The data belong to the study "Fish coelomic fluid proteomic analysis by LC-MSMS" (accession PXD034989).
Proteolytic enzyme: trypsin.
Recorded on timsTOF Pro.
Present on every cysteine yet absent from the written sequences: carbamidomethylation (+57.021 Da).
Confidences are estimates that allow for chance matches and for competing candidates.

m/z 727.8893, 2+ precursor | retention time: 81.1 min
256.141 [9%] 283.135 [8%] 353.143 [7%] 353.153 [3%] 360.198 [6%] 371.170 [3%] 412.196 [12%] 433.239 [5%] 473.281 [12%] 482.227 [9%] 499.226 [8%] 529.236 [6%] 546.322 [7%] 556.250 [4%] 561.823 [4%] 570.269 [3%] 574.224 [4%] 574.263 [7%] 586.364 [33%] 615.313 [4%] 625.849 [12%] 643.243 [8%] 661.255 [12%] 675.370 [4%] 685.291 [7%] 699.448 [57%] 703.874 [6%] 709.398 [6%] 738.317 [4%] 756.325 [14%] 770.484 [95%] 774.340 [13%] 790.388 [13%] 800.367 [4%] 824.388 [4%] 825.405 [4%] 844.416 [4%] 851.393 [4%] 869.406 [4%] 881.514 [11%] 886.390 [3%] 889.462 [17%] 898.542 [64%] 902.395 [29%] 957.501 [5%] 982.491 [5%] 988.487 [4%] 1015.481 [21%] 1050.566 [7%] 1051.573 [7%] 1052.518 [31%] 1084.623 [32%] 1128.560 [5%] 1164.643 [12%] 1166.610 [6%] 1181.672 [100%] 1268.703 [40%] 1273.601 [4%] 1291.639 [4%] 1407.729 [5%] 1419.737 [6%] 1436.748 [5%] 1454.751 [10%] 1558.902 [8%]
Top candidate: GESPWQALLLNAR (prob. 0.99)
Precursor error: -2.6 ppm | Share of listed intensity explained: 63% | Bonds covered: 9 of 12 | Source protein: Vitamin K-dependent protein C (proca, A0A8D0DA36) | Measured neutral mass: 1453.764 Da | Residues the ladder does not order: G1-E2, N11-R13
Peak identities: {"y3 +NAR": 360.198, "y4 +L": 473.281, "y5 +L": 586.364, "y6 +L": 699.448, "y7 +A": 770.484, "y8 +Q": 898.542, "y9 +W": 1084.623, "y10 +P": 1181.672, "y11 +S": 1268.703, "b6": 685.291, "b7 +A": 756.325, "b8 +L": 869.406, "b9 +L": 982.491, "y8-NH3": 881.514, "y10-NH3": 1164.643, "y11-H2O++": 625.849, "b4-H2O": 353.143, "b7-H2O": 738.317, "b8-H2O": 851.393, "internal-SPW": 371.170, "internal-PWQ": 412.196, "internal-SPWQ": 499.226, "internal-PWQALL": 709.398}
Likely co-fragmented peptide: HTDGYSLQLLYVDEIGQTK, 3+, precursor 727.37. Ions: y4 433.239, y5 546.322, b5 574.224, b6 661.255, b7 774.340, y7 790.388, y8 889.462, b8 902.395, b9 1015.481, y9 1052.518, b10 1128.560